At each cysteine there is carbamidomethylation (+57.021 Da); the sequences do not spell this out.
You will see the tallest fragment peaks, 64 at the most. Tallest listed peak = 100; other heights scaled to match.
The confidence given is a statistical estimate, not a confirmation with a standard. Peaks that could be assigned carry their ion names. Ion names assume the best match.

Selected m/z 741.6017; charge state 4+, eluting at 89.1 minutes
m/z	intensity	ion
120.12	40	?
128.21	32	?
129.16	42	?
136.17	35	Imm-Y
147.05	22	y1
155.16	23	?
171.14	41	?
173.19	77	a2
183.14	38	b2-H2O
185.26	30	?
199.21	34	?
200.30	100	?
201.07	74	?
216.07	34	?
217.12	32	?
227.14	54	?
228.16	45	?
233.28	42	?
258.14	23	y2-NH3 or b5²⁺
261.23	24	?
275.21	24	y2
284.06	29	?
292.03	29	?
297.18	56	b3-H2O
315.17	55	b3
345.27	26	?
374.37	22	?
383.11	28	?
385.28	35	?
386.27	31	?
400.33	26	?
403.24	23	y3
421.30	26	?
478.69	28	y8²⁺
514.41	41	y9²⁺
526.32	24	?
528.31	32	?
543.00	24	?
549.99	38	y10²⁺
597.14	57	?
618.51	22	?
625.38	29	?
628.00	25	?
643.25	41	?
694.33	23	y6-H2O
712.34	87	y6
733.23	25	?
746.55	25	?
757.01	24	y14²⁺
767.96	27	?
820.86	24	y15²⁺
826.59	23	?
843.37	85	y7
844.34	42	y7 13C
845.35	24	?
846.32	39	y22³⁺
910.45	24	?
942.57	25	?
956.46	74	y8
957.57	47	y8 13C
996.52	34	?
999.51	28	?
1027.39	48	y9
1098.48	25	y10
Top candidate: VTNLSEQYQEMKDDLAAALMDGHQQK (confident, 99%)
Mods: none
Mass error: -0.8 ppm
Share of listed intensity explained: 41%
Cleavages seen: 12 of 25
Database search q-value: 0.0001
Precursor neutral mass: 2962.378 Da

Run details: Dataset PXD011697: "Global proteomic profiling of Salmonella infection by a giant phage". The material is from Salmonella phage SPN3US. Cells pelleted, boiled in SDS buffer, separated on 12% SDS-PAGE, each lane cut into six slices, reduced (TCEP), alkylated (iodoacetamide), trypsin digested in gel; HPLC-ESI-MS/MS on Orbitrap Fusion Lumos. Conditions of this sample: material: cells; medium: M9CA medium with glucose. The protease used was trypsin. Mass spectrometer: Orbitrap Fusion Lumos. MS2 resolution: low (0.5 m/z tolerance).